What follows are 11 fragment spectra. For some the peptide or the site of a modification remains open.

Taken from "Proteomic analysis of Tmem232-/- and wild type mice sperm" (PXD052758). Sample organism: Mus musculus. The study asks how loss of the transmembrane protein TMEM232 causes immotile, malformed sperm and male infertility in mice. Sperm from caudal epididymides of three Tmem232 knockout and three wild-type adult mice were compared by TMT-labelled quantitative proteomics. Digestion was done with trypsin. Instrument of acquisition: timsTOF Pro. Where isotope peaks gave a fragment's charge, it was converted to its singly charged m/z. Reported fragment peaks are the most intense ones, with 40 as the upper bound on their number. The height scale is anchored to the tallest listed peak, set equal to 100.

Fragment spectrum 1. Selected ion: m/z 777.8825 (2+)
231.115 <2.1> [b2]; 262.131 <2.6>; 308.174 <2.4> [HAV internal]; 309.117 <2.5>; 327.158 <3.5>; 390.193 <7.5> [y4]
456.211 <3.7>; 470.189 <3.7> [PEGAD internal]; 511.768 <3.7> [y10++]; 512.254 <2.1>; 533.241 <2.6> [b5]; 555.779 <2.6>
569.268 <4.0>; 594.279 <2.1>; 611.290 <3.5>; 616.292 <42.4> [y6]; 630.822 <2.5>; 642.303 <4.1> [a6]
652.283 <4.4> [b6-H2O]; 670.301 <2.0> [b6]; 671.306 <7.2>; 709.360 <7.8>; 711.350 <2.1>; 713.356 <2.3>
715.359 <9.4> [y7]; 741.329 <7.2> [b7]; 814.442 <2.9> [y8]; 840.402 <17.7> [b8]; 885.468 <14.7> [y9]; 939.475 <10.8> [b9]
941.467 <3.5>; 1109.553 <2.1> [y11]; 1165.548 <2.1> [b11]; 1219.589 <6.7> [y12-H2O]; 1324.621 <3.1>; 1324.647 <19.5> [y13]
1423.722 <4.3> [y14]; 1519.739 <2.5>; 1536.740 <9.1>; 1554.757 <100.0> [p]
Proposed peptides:
1. MVSQSHAVVPEGADK	very strong, 99%
PTMs: none
Calculated mass: 1553.7508 Da
Stretches of unproven order: S3-Q4, P10-E11, G12-K15

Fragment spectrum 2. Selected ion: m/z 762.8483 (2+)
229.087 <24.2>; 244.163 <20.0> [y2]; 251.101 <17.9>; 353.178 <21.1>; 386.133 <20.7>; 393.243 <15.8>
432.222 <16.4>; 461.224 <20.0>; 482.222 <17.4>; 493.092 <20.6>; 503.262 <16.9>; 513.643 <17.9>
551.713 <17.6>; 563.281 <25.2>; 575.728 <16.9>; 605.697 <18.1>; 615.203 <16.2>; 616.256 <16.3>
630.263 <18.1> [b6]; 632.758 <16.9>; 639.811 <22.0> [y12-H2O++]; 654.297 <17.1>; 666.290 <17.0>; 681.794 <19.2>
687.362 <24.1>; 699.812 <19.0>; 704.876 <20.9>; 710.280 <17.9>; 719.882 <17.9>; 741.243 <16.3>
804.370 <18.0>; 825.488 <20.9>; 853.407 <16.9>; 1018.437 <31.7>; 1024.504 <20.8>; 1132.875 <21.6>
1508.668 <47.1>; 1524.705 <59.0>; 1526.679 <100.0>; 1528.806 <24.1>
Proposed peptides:
1. NNAC(cam)GITNMASFPK	weak, 60%
2. none of these	weak, 40%

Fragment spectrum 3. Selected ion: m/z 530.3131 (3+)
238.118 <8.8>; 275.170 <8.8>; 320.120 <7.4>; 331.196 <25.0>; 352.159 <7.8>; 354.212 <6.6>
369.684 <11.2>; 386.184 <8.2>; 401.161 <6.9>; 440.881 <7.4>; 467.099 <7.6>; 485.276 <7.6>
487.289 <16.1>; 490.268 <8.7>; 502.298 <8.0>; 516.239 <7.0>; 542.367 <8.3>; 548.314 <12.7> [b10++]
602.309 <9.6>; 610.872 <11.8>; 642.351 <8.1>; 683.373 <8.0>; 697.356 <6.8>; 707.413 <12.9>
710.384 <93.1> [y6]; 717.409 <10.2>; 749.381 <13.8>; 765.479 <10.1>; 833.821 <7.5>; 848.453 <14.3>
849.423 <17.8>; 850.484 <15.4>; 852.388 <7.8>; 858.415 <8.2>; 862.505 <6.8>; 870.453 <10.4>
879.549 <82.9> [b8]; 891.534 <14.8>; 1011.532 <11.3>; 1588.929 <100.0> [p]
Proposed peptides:
1. LDPKKLALDTSFLK	weak, 60%
2. none of these	weak, 40%

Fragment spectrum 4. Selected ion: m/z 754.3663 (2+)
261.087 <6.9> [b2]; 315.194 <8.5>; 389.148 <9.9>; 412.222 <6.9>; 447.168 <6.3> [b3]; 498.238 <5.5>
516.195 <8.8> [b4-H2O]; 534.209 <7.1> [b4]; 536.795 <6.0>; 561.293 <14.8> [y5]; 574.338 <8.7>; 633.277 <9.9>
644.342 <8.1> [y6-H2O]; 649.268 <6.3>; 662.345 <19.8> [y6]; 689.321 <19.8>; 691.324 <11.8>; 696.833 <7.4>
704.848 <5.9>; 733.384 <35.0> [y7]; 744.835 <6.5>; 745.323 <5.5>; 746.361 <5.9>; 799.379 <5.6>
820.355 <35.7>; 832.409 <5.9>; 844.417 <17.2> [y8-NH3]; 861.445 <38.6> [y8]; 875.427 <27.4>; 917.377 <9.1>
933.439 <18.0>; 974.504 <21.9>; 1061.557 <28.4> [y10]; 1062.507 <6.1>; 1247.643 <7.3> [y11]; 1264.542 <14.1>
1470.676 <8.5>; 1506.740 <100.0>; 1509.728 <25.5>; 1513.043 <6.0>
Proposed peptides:
1. MEWSIQATTNAQK	very strong, 99%
PTMs: none
Calculated mass: 1506.7137 Da
Stretches of unproven order: M1-E2, T9-K13

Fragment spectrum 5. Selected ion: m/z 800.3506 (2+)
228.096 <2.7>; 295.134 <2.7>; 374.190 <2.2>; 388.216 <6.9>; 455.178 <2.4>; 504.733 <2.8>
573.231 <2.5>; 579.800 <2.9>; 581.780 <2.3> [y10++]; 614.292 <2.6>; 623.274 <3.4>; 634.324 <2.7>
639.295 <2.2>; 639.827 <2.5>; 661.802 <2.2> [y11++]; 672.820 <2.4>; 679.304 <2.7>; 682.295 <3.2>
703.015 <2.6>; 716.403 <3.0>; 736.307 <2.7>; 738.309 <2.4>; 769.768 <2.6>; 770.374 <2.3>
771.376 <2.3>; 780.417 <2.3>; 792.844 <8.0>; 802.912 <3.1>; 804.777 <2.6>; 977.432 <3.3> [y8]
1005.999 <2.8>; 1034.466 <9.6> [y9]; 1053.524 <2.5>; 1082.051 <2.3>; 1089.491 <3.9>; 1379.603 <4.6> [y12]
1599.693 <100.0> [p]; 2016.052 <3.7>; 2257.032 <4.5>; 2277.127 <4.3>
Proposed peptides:
1. YGGC(cam)KGNENNFPSR	strong, 90%
PTMs: carbamidomethylation on C4
Calculated mass: 1598.6896 Da
Stretches of unproven order: Y1-G2, N7-R14

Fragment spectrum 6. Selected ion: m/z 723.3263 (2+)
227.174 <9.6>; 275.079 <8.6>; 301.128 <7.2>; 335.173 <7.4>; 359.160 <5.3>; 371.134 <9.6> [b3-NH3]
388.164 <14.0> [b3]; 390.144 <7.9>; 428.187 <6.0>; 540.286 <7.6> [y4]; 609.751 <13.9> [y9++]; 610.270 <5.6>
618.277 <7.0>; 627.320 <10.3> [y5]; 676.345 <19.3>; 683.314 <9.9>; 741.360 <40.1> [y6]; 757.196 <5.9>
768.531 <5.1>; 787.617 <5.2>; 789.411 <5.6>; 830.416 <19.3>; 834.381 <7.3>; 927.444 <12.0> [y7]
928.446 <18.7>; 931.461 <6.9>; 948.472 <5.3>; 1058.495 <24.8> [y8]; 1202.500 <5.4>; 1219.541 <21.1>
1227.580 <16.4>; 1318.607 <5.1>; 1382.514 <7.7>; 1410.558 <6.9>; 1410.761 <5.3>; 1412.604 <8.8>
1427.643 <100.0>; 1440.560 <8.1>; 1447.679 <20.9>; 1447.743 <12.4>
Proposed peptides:
1. QVC(cam)MWNSVEHR	very strong, 99%
PTMs: carbamidomethylation on C3
Calculated mass: 1444.6340 Da
Stretches of unproven order: Q1-V2, V8-R11

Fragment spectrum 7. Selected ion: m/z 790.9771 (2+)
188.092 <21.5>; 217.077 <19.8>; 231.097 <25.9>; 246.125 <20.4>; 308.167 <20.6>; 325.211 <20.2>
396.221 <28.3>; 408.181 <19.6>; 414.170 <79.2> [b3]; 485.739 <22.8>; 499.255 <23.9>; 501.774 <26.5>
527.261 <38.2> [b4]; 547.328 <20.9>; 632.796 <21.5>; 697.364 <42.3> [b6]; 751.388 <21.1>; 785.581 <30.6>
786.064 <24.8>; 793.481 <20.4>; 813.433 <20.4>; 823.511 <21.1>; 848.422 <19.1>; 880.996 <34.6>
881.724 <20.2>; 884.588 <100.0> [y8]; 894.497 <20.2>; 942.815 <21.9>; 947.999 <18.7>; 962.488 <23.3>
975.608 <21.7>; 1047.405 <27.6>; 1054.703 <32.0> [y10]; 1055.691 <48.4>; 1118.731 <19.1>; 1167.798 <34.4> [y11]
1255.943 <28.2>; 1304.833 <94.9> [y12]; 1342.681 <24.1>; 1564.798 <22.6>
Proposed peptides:
1. FEHIGIGLLSLLLR	strong, 90%
PTMs: none
Calculated mass: 1579.9450 Da
Stretches of unproven order: F1-E2, G5-I6, G7-R14

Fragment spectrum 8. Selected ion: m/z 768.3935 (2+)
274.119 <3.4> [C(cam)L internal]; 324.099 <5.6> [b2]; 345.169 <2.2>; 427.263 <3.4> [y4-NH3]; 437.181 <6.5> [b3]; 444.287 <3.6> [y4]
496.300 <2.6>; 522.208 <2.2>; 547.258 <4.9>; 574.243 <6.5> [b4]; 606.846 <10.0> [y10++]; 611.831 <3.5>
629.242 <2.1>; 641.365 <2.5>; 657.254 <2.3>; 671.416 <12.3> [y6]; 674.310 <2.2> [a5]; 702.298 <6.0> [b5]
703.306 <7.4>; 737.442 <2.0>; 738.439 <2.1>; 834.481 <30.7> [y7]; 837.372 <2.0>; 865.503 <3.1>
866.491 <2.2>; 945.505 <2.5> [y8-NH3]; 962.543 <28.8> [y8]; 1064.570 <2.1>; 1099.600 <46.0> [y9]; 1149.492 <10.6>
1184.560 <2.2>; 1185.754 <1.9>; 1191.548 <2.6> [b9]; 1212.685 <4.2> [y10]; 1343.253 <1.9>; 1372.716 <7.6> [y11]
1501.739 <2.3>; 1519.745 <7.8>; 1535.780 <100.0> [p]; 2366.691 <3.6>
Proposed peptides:
1. YC(cam)LHQYNIVGLR	very strong, 99%
PTMs: carbamidomethylation on C2
Calculated mass: 1534.7715 Da
Stretches of unproven order: N7-I8, G10-R12

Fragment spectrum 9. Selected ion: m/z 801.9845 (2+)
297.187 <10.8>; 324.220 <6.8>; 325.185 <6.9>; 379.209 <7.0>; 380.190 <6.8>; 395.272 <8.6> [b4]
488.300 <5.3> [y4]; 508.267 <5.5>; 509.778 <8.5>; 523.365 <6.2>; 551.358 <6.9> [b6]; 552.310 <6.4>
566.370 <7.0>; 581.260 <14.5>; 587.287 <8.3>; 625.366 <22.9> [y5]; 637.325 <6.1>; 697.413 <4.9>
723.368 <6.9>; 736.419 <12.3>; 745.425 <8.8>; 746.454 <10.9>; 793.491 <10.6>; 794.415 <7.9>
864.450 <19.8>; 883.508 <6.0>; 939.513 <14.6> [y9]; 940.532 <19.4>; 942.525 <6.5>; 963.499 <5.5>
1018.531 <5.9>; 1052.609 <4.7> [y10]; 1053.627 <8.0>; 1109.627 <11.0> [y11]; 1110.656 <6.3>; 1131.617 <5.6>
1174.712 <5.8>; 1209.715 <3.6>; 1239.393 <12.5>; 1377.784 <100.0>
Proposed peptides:
1. LLPAVGIGSVAHELVK	strong, 90%
PTMs: none
Calculated mass: 1601.9505 Da
Stretches of unproven order: L1-A4, G8-A11, E13-K16

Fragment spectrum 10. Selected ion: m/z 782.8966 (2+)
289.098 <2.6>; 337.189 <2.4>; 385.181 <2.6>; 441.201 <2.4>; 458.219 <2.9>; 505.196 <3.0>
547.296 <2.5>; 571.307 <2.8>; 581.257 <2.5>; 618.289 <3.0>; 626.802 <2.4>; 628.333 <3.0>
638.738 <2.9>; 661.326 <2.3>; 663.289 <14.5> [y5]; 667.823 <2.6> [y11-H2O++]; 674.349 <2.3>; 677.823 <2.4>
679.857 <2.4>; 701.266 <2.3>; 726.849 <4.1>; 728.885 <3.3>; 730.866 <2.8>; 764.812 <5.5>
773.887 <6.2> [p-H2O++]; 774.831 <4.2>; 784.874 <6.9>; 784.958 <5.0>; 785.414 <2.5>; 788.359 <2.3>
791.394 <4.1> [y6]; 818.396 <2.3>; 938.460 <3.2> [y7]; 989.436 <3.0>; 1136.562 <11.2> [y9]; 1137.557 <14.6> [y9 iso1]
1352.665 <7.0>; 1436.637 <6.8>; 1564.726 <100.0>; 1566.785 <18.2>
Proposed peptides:
1. LVTDPTFKPC(cam)QMK	strong, 90%
PTMs: carbamidomethylation on C10
Calculated mass: 1563.7789 Da
Stretches of unproven order: L1-D4, P5-T6, P9-K13

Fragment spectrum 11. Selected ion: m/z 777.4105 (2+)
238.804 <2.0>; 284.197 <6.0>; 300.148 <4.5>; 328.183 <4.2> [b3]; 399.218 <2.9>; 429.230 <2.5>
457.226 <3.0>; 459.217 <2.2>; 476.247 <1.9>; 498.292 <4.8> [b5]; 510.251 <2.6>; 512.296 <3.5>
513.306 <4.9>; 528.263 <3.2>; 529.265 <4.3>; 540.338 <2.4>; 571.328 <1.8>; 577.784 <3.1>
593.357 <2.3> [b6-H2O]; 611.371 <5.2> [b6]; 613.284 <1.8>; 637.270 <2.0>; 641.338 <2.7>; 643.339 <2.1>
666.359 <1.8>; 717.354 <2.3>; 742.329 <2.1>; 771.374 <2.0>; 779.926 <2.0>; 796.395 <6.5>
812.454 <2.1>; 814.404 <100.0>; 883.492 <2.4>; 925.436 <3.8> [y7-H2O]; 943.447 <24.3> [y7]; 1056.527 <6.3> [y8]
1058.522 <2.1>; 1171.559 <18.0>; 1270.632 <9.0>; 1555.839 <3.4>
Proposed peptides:
1. LVDIGLMVSWHQR	strong, 90%
PTMs: none
Calculated mass: 1552.8184 Da
Stretches of unproven order: L1-D3, I4-G5, M7-R13